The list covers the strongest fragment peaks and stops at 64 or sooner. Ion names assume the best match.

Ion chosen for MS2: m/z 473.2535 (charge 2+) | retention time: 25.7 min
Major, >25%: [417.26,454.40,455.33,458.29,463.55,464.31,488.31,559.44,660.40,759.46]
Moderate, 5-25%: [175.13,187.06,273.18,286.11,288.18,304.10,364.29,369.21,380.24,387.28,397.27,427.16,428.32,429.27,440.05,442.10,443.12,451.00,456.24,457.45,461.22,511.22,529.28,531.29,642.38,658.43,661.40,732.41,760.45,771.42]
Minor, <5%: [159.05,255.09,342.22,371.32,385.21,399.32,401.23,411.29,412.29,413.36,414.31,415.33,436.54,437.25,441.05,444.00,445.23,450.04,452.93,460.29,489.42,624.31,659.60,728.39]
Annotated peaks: [(175.13, "y1 +R"), (304.10, "y2 +E"), (417.26, "y3 +I"), (488.31, "y4 +A"), (559.44, "y5 +A"), (660.40, "y6 +T"), (759.46, "y7 +V"), (380.24, "y7++"), (187.06, "b2 +GE"), (286.11, "b3 +V"), (387.28, "b4 +T"), (458.29, "b5 +A"), (529.28, "b6 +A"), (642.38, "b7 +I"), (771.42, "b8 +E"), (399.32, "y3-H2O"), (369.21, "b4-H2O"), (511.22, "b6-H2O"), (624.31, "b7-H2O"), (159.05, "a2"), (464.31, "precursor-H2O++"), (489.42, "y4 13C"), (661.40, "y6 13C"), (760.45, "y7 13C")]
Top candidate: GEVTAAIER (99%)
PTMs: none
Calculated monoisotopic mass: 944.4927 Da
Precursor error: -0.3 ppm
Intensity explained: 60%
Backbone bonds with an ion: 7 of 8
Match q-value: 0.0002
Observed mass: 944.492 Da
Order not shown by the fragments: G1-E2

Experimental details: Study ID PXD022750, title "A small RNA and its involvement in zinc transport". This one is from Haloferax volcanii. The study characterises the small RNA s479 of the halophilic archaeon Haloferax volcanii by comparing a s479 deletion strain with the wild type. Triplicate cultures of each strain were split into cytosolic and membrane fractions, and each fraction was analysed by label-free GeLC-MS/MS to find proteins under s479 control. Proteolysis was carried out with trypsin. Spectra from LTQ Orbitrap Velos, fragmentation method CID. Fragment tolerance: 0.5 m/z.